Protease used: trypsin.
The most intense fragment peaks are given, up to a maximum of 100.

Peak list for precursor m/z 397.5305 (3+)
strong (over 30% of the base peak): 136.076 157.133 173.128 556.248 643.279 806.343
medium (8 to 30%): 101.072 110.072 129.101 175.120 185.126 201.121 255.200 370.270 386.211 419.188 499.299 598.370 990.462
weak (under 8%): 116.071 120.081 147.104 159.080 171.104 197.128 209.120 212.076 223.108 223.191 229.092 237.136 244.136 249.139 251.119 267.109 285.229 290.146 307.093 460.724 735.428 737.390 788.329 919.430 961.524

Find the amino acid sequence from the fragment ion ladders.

The precursor, m/z 397.5305 with charge state 3+, has neutral mass 1189.570 Da.

The y series is read from the C-terminus and starts from water plus a proton (19.018):
y1 175.120: +156.102 = R
y2 290.146: +115.026 = D
y3 419.188: +129.042 = E
y4 556.248: +137.060 = H
y5 643.279: +87.031 = S
y6 806.343: +163.064 = Y
y7 919.430: +113.087 = L/I
y8 990.462: +71.032 = A
Gap from the last y ion to MH+: 200.11 = possibly L/I + S, or T + V (order not shown)

Partial sequence: <gap 200.11>ALYSHEDR. Leu and Ile weigh the same, so both are written L.

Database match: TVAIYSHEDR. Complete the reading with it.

Gap 200.11 -> TV (200.116)
The whole peptide comes to 1189.573 Da, against 1189.570 measured.

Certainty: confident
Fragment matches: 175.120 (y1 +R) | 290.146 (y2 +D) | 419.188 (y3 +E) | 556.248 (y4 +H) | 643.279 (y5 +S) | 806.343 (y6 +Y) | 919.430 (y7 +I) | 990.462 (y8 +A) | 201.121 (b2 +TV) | 788.329 (y6-H2O) | 173.128 (a2) | 267.109 (int(HE)) | 110.072 (immonium H) | 136.076 (immonium Y)